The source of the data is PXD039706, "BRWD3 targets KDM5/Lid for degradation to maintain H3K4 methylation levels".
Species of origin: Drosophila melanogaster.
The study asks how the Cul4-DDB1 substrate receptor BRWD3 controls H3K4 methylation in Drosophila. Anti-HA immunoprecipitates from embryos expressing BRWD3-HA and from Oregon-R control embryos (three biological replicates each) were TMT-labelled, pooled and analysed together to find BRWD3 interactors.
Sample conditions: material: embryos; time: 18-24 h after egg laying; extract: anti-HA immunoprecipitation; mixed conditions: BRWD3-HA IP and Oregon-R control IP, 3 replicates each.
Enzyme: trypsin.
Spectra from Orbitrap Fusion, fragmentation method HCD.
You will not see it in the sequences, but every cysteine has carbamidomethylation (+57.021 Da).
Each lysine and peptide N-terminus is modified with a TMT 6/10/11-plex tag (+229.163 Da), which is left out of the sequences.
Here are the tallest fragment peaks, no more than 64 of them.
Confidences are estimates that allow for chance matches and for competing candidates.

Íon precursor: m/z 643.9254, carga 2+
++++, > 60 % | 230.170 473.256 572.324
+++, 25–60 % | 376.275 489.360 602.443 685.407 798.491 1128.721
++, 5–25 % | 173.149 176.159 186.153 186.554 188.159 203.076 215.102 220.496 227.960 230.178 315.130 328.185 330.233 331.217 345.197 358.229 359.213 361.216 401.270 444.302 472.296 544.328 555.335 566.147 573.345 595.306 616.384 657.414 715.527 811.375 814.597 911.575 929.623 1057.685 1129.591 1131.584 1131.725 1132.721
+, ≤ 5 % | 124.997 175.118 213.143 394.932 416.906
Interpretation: QDVILIK
Est. probability: 0.50
Alternative assignments: QDVILLK, probability 0.50
Peak assignments under the best match: 376.275 (y1); 489.360 (y2); 602.443 (y3); 715.527 (y4); 814.597 (y5); 929.623 (y6); 358.229 (b1); 473.256 (b2); 572.324 (b3); 685.407 (b4); 798.491 (b5); 911.575 (b6); 330.233 (a1); 544.328 (a3); 657.414 (a4); 215.102 (internal DV); 328.185 (internal DVI); 230.170 (tag ion)